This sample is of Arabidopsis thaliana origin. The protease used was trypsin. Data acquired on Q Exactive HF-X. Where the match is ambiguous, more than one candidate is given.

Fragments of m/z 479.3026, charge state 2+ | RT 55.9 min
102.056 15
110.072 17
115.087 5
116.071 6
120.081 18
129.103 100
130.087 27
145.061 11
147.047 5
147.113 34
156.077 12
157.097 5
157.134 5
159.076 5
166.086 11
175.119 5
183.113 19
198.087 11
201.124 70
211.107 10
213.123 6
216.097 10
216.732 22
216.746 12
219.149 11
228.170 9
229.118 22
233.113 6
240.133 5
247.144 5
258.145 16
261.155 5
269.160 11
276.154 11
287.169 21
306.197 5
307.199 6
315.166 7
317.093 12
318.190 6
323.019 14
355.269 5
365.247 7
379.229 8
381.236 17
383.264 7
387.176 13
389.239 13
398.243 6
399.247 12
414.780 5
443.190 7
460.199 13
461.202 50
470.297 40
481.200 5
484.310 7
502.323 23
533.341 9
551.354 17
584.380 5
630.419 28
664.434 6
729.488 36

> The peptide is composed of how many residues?
Its length is 8 residues.

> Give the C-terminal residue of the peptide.
The residue is lysine (K).

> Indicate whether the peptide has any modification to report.
No modifications to list.

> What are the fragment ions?
y1: 147.11
y2: 276.15
y3: 389.24
y4: 502.32
y5: 630.42
y6: 729.49
y6 2+: 365.25
y7 2+: 414.78
b2: 229.12
y1-H2O: 129.10
y1-NH3: 130.09
y2-H2O: 258.15
y4-H2O: 484.31
y5-NH3 2+: 307.20
b2-H2O: 211.11
b5-H2O: 551.35
b6-H2O: 664.43
a1: 102.06
a2: 201.12
precursor-H2O 2+: 470.30
internal-VK: 228.17
internal-KLL: 355.27

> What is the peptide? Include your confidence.
EVVKLLEK
Certainty: very high
Competing matches: -